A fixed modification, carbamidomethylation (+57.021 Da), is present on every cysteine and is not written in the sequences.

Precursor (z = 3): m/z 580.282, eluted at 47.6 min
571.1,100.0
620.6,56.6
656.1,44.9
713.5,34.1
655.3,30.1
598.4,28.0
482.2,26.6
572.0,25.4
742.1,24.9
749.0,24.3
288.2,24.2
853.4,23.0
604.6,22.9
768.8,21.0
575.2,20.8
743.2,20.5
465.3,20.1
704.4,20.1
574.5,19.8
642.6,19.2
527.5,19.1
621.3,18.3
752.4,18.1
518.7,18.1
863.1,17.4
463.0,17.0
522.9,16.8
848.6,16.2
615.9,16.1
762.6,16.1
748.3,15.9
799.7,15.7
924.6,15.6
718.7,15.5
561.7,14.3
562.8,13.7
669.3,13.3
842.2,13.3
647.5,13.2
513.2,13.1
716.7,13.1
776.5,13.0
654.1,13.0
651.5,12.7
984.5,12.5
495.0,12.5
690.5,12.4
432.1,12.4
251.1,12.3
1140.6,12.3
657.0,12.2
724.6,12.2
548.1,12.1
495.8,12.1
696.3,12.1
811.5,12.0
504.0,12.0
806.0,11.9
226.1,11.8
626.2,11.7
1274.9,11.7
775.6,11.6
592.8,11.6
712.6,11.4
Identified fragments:
571.1  y10^2
620.6  y11^2
656.1  y12^2
482.2  b5-H2O
288.2  y2
604.6  b12^2
574.5  parent-H2O^3
527.5  y9^2
463.0  y8^2
748.3  y14^2
924.6  y8
1140.6  y10
226.1  b2-H2O
Putative peptide: ENANAVSEGVVHEDLR
Confidence: 99%
Competing matches: -
Mods: none
Backbone bonds with an ion: 8 of 15
Source protein: Nucleolar protein 56 (NOP56, O00567)
Residues: 62-77
Protein's organism: Homo sapiens
Cleavage: one end was not made by the enzyme

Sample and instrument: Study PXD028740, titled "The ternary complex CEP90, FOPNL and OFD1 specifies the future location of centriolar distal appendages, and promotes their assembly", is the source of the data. This one is from Homo sapiens. Sample conditions: strain: HEK293 Flp-In T-REx; material: centrosome-nucleus complexes; extract: streptavidin pull-down (BioID). Proteins were digested with trypsin. Instrument = Orbitrap Fusion; fragmentation = CID. The fragment scans are low resolution (about ±0.5 m/z).